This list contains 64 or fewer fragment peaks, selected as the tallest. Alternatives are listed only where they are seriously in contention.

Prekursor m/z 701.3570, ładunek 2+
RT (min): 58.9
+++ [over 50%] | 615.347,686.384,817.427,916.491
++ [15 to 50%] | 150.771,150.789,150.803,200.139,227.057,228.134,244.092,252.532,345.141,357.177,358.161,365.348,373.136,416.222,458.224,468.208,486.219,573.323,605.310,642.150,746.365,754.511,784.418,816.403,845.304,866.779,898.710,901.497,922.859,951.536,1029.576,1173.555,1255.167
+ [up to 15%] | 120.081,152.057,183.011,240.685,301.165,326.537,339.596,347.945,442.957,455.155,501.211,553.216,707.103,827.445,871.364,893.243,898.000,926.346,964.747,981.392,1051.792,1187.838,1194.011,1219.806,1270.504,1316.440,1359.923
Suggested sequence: AGDEIVMAPSGVQK (prob. 0.90)
Precursor error: +1.8 ppm | Matched intensity: 37% | Bond coverage: 6 of 13 | Species: Chlamydomonas reinhardtii | Precursor neutral mass: 1400.699 Da
Ion assignments: {"y6": 615.347, "y7 +A": 686.384, "y8 +M": 817.427, "y9 +V": 916.491, "y10 +I": 1029.576, "b3 +AGD": 244.092, "b4 +E": 373.136, "b5 +I": 486.219, "b5-H2O": 468.208, "a4": 345.141, "a5": 458.224, "int DEI": 358.161}

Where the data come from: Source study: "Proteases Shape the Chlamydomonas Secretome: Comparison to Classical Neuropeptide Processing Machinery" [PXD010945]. Organism of origin: Chlamydomonas reinhardtii. The enzyme used for digestion was trypsin. Instrument: Orbitrap Fusion.